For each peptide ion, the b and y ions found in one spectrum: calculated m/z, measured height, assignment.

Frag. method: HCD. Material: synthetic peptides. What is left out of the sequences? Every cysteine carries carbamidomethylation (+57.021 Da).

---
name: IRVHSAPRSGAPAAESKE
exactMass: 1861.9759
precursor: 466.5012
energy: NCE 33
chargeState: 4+
mass_to_charge: [148.060,253.664,270.192,276.155,282.137,297.180,332.698,354.537,363.187,366.182,368.188,369.261,378.216,400.539,410.567,434.246,457.925,459.275,492.230,502.791,506.320,531.302,563.267,566.820,583.971,593.352,600.304,615.347,634.304,635.823,650.865,664.389,679.339,686.384,731.357,750.905,794.421]
I: [6,5,2,10,1,7,3,1,14,6,1,1,6,1,1,2,1,1,6,1,3,7,12,100,1,1,4,2,6,1,24,2,1,10,1,5,1]
annotation: ["y1","b4^2","b2","y2","y5^2","b5^2","b6^2","b10^3","y3","y7^2","y11^3","b3","b11^3","y12^3","b12^3","b13^3","b14^3","b8^2","y4","b9^2","b4","b10^2","y5","b11^2","y17^3","b5","y12^2","b12^2","y6","y13^2","b13^2","b6","y14^2","b14^2","y7","b15^2","b16^2"]

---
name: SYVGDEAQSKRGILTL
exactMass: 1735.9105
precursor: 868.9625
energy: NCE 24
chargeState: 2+
mass_to_charge: [233.150,251.103,346.234,350.171,407.193,516.339,522.219,543.835,608.356,611.297,639.807,651.262,665.870,672.440,694.381,696.349,722.299,743.915,752.891,800.535,803.415,825.446,850.358,887.567,937.390,1015.626,1065.485,1086.663,1215.706,1221.586,1330.733,1387.754,1391.691,1486.822]
I: [11,68,4,21,3,3,11,5,46,4,3,9,8,21,51,40,9,100,71,10,58,11,8,27,5,20,3,30,19,7,9,42,6,8]
annotation: ["y2","b2","y3","b3","b4","y5","b5","y10^2","y11^2","b11^2","b12^2","b6","y12^2","y6","y13^2","b13^2","b7","y14^2","b14^2","y7","b15^2","y15^2","b8","y8","b9","y9","b10","y10","y11","b11","y12","y13","b13","y14"]

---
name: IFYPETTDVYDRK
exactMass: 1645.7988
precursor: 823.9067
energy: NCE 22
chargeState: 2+
mass_to_charge: [147.113,261.160,303.214,424.223,581.304,612.299,680.373,693.830,767.365,795.400,896.447,967.441,997.495,1126.537,1223.590,1344.599,1386.654]
I: [1,37,10,19,5,93,7,100,11,3,3,6,7,2,59,3,6]
annotation: ["y1","b2","y2","b3","y4","y10^2","y5","y11^2","y12^2","y6","y7","b8","y8","y9","y10","b11","y11"]

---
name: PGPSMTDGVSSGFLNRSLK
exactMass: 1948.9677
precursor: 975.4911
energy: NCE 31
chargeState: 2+
mass_to_charge: [147.113,155.081,339.166,470.207,617.373,686.281,802.380,842.371,845.896,898.454,902.438,926.965,934.547,1108.611,1264.701,1379.728,1480.775,1611.816]
I: [28,11,10,25,9,94,50,10,12,87,15,88,11,56,100,25,30,9]
annotation: ["y1","b2","b4","b5","y5","b7","b16^2","b9","b17^2","y17^2","b18^2","y18^2","y8","y10","y12","y13","y14","y15"]

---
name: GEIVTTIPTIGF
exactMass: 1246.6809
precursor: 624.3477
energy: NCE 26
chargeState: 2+
mass_to_charge: [166.086,223.108,300.155,336.192,399.224,500.271,534.292,601.319,647.376,714.403]
I: [55,21,14,8,8,8,100,10,13,13]
annotation: ["y1","y2","b3","y3","b4","b5","y5","b6","y6","b7"]

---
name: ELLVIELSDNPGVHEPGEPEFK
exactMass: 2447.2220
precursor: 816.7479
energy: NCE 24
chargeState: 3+
mass_to_charge: [147.113,243.134,294.181,356.218,455.286,520.277,568.370,661.822,697.413,718.844,776.357,803.393,819.873,876.415,932.436,940.937,997.479,1047.013,1069.495,1103.555,1322.638]
I: [7,44,9,50,43,13,12,9,8,15,20,20,50,48,16,82,100,40,9,12,5]
annotation: ["y1","b2","y2","b3","b4","y4","b5","y12^2","b6","y13^2","y14^2","y7","y15^2","y16^2","y8","y17^2","y18^2","y19^2","y9","y20^2","y12"]

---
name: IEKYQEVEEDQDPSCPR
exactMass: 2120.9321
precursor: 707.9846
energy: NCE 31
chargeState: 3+
mass_to_charge: [175.119,243.134,272.172,308.647,366.161,371.229,396.200,430.190,432.202,445.735,510.256,519.234,534.292,616.287,632.291,662.351,731.314,753.833,791.393,859.373,890.462,940.410,974.400,1004.931,1019.504,1103.442,1148.547,1232.485,1263.574,1331.553,1460.596,1506.659,1588.654]
I: [2,5,11,17,1,1,1,1,5,1,1,11,3,100,1,4,15,1,7,6,5,1,7,1,2,5,1,4,2,1,1,2,1]
annotation: ["y1","b2","y2","y5^2","y6^2","b3","b6^2","y7^2","y3","b7^2","b8^2","y4","b4","y5","b10^2","b5","y6","b12^2","b6","y7","b7","y15^2","y8","y16^2","b8","y9","b9","y10","b10","y11","y12","b12","y13"]